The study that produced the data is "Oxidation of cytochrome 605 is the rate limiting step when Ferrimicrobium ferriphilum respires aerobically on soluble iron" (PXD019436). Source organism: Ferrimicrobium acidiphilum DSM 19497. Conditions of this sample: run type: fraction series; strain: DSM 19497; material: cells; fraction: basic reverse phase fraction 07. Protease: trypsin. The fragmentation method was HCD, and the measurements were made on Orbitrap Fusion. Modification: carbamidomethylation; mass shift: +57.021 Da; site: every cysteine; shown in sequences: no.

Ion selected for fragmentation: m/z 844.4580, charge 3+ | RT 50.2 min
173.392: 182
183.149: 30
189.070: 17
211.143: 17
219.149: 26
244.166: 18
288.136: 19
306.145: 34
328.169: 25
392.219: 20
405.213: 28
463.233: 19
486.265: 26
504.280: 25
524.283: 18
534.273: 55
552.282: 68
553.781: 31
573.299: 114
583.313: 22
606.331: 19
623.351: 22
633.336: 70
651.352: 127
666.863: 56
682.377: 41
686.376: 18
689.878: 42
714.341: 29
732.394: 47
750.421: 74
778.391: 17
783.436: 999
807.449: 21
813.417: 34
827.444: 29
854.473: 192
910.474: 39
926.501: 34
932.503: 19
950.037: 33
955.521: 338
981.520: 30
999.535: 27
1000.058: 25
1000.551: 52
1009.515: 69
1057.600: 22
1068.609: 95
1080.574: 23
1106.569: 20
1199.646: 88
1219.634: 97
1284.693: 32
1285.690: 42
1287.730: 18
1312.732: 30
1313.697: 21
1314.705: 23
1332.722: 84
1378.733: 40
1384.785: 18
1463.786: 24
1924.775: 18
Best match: FVSFAVVGSDPILMLTAPIPATER 99%
Monoisotopic mass: 2530.3505 Da; Share of listed intensity explained: 68%; Bonds covered: 13 of 23; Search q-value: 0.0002; Protein's organism: Ferrimicrobium acidiphilum; Residues whose order the peaks leave open: F1-A5, S9-I12, P20-A21, T22-R24
What each peak is:
173.392: 182 = ?
183.149: 30 = internal PI-CO
189.070: 17 = ?
211.143: 17 = internal PI
219.149: 26 = a2
244.166: 18 = ?
288.136: 19 = internal SFA-H2O
306.145: 34 = internal SFA
328.169: 25 = ?
392.219: 20 = y7++
405.213: 28 = y3
463.233: 19 = b4-H2O
486.265: 26 = ?
504.280: 25 = ?
524.283: 18 = ?
534.273: 55 = b5-H2O
552.282: 68 = b5
553.781: 31 = ?
573.299: 114 = y5
583.313: 22 = ?
606.331: 19 = ?
623.351: 22 = ?
633.336: 70 = b6-H2O
651.352: 127 = b6
666.863: 56 = ?
682.377: 41 = ?
686.376: 18 = y6
689.878: 42 = ?
714.341: 29 = ?
732.394: 47 = ?
750.421: 74 = b7
778.391: 17 = ?
783.436: 999 = y7
807.449: 21 = b8
813.417: 34 = ?
827.444: 29 = ?
854.473: 192 = y8
910.474: 39 = ?
926.501: 34 = ?
932.503: 19 = y18-NH3++
950.037: 33 = ?
955.521: 338 = y9
981.520: 30 = ?
999.535: 27 = ?
1000.058: 25 = ?
1000.551: 52 = ?
1009.515: 69 = ?
1057.600: 22 = ?
1068.609: 95 = y10
1080.574: 23 = ?
1106.569: 20 = ?
1199.646: 88 = y11
1219.634: 97 = b12
1284.693: 32 = ?
1285.690: 42 = ?
1287.730: 18 = ?
1312.732: 30 = y12
1313.697: 21 = ?
1314.705: 23 = b13-H2O
1332.722: 84 = b13
1378.733: 40 = ?
1384.785: 18 = ?
1463.786: 24 = ?
1924.775: 18 = ?